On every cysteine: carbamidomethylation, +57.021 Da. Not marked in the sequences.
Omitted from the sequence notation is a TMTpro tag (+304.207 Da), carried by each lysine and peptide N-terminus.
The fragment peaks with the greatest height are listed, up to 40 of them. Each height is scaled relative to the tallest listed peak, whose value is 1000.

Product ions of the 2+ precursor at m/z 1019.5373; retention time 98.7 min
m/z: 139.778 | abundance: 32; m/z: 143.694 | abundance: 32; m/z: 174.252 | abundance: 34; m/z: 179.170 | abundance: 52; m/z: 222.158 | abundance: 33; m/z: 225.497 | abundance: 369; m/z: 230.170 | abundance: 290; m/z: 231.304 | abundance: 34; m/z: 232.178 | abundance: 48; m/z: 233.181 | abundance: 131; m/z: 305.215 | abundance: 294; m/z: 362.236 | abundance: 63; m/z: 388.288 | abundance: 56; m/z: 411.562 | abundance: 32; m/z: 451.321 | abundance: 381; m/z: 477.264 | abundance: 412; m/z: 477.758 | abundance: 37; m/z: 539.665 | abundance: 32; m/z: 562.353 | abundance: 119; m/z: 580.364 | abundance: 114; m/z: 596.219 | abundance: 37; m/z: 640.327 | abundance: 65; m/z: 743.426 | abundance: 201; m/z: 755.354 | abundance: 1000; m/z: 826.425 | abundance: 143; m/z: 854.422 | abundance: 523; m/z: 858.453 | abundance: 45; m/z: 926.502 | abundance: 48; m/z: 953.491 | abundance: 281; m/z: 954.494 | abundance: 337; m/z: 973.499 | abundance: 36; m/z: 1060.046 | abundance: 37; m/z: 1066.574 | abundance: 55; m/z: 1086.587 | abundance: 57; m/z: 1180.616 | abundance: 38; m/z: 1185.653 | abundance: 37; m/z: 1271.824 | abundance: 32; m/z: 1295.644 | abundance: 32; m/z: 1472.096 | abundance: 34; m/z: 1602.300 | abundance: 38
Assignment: GDYDVVINDYEK (99%)
Matched intensity: 72%
Cleavages seen: 11 of 11
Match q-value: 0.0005
Order taken from the database: none
Ion assignments: 305.215 cleaved tag, 362.236 b1, 451.321 y1, 477.264 b2, 562.353 y2-H2O, 580.364 y2, 640.327 b3, 743.426 y3, 755.354 b4, 826.425 a5, 854.422 b5, 858.453 y4, 953.491 b6, 954.494 y5-H2O, 1066.574 b7, 1180.616 b8, 1295.644 b9

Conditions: Source species: Rattus norvegicus. Conditions of this sample: material: whole brain. The sample was digested using trypsin. Instrument: Orbitrap Fusion; fragmentation: HCD.